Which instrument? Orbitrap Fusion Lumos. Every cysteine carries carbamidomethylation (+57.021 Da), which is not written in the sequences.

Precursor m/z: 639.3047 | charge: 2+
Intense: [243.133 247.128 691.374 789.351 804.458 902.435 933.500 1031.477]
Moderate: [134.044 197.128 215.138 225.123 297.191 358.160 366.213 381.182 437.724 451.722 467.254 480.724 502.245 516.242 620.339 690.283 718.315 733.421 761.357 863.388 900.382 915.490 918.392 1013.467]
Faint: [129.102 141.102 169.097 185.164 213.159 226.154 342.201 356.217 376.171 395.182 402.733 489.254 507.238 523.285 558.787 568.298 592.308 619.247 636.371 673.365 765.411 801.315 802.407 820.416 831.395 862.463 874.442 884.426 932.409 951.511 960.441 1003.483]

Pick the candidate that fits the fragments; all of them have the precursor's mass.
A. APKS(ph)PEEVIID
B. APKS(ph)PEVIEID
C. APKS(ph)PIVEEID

Option B. The number of matched b and y ions is 8 for A, 13 for B and 9 for C.

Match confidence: near certain, 99%
Matched peaks: {"134.04": "y1+ +D", "247.13": "y2+ +I", "376.17": "y3+ +E", "489.25": "y4+ +I", "169.10": "b2+ +AP", "297.19": "b3+ +K", "690.28": "b6+ +S(ph)PE", "789.35": "b7+ +V", "395.18": "b7++", "902.44": "b8+ +I", "451.72": "b8++", "1031.48": "b9+ +E", "516.24": "b9++", "358.16": "y3-H2O+", "366.21": "b4-H3PO4+", "592.31": "b6-H3PO4+", "691.37": "b7-H3PO4+", "804.46": "b8-H3PO4+", "884.43": "b8-H2O+", "402.73": "b8-H3PO4++", "933.50": "b9-H3PO4+", "1013.47": "b9-H2O+", "467.25": "b9-H3PO4++", "507.24": "b9-H2O++", "141.10": "a2+", "761.36": "a7+", "874.44": "a8+", "1003.48": "a9+", "185.16": "int. VI-CO", "213.16": "int. VI", "215.14": "int. IE-CO", "225.12": "int. IE-H2O", "226.15": "int. PK", "243.13": "int. IE", "342.20": "int. EVI", "356.22": "int. IEI", "568.30": "int. PEVIE", "619.25": "int. PKS(ph)PE", "718.32": "int. PKS(ph)PEV"}